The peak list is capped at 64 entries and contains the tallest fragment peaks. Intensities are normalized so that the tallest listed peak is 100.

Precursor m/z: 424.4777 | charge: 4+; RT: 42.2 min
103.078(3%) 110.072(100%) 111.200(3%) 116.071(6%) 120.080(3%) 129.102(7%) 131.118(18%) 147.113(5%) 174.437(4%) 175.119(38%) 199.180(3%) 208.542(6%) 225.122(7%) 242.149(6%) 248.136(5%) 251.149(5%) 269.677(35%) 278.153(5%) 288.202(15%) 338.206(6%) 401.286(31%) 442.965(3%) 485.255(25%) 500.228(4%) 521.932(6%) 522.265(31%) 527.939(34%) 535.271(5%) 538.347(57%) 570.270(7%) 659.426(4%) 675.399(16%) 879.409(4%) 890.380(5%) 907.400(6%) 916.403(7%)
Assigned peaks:
110.072 → imm. H
175.119 → y1
225.122 → b2-17
242.149 → b2
251.149 → internal HL
269.677 → y4^2
288.202 → y2
338.206 → y5^2
401.286 → y3
485.255 → y11^3
527.939 → y12^3
535.271 → y8^2
538.347 → y4
570.270 → b9-18^2
675.399 → y5
Match: LQLRDYC[Carbamidomethyl]AHHLIR (prob. 0.99)
Molecular formula: C74H119N25O19S
Share of listed intensity explained: 74%
Backbone bonds with an ion: 8 of 12
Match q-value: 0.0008
Source protein: NADH dehydrogenase [ubiquinone] 1 beta subcomplex subunit 7 (NDUFB7, P17568)
Residues: 53-65
Neutral mass: 1693.882 Da

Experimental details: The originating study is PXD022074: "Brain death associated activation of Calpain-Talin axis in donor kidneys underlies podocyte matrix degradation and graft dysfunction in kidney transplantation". The sample originates from Homo sapiens. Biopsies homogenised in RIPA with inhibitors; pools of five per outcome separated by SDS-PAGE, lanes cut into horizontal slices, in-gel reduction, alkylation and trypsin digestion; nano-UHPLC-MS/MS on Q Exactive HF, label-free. The sample: run type: fraction series; material: kidney cortex biopsy, pooled; fraction: gel slice 22. Digest: trypsin. Instrument for these spectra: Q Exactive HF.